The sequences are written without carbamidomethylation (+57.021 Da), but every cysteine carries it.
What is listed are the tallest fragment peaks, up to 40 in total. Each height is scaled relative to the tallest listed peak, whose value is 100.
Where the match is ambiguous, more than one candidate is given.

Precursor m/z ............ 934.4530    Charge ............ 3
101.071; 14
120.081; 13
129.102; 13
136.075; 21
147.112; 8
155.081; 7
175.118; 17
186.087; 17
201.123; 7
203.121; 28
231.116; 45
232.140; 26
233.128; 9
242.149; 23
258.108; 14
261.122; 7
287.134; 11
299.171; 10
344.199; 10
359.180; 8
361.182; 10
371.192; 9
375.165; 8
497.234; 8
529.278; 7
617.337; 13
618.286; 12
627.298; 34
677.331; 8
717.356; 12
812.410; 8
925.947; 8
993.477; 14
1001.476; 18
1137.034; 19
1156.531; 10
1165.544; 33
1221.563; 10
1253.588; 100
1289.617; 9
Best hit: MVIQGPSSPQGEAMVTDVLEDQKEGR
Assignment confidence: 90%
Modified residues: none | Cleavages seen: 10 of 25 | Protein match: TP53-binding protein 1 (TP53BP1, Q12888) | Measured neutral mass: 2800.337 Da
Peaks accounted for: 175.118 [y1] | 232.140 [y2] | 361.182 [y3] | 617.337 [y5] | 1289.617 [y11] | 1001.476 [y18^2] | 1137.034 [y21^2] | 1165.544 [y22^2] | 231.116 [b2] | 344.199 [b3] | 529.278 [b5] | 1156.531 [y22-H2O^2] | 203.121 [a2] | 258.108 [int(GEA)] | 299.171 [int(IQG)] | 497.234 [int(PSSPQ)] | 101.071 [Q immonium]

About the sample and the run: Derived from Homo sapiens. Conditions of this sample: method: strong cation exchange fractionation; extract: strong cation exchange peptide fraction; fraction: SCX fraction 4. Digestion protease: trypsin. Fragmentation by HCD.